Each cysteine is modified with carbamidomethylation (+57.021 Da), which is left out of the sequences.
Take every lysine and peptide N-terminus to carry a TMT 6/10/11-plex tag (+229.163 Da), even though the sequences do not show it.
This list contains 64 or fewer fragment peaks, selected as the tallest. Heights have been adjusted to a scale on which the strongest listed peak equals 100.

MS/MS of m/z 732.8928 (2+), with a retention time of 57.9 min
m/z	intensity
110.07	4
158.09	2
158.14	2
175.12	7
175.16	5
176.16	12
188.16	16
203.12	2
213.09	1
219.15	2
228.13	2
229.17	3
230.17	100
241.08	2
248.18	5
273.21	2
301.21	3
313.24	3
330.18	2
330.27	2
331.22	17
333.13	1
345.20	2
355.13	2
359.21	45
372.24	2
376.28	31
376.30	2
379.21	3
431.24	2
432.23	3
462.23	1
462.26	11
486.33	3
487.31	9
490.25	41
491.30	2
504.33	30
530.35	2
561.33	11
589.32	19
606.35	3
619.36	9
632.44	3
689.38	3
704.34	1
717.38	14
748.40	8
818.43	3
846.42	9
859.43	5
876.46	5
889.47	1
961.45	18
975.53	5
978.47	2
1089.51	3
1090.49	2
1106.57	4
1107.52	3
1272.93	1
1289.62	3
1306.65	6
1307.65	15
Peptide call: EMVQEDQK 0.99
Modified residues: only the fixed ones; Calculated monoisotopic mass: 1463.7696 Da; Intensity explained: 75%; Cleavages seen: 7 of 7; Protein match: ADP-ribosylation factor-binding protein GGA1 (GGA1, Q9UJY5); Position in protein: 199-206; Protein's organism: Homo sapiens; Neutral mass: 1463.771 Da; Order not fixed by the main ion series: none
Peaks accounted for: whole tag (230.17) | b1 (359.21) | b2 (490.25) | y1 (376.28) | y2 (504.33) | b3 (589.32) | b6 (961.45) | a1 (331.22) | b4 (717.38) | a2 (462.26) | a3 (561.33) | y3 (619.36) | y2-NH3 (487.31) | b5 (846.42) | y4 (748.40) | y5-NH3 (859.43) | y6 (975.53) | y5 (876.46) | y7 (1106.57) | y2-H2O (486.33) | a5 (818.43) | a4 (689.38) | b7 (1089.51) | internal VQ (228.13)

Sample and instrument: Sample: Homo sapiens. Sample details: strain: KKU-100; material: biliary tract cancer cells; extract: whole proteome. The digesting enzyme was trypsin. Acquired on Q Exactive.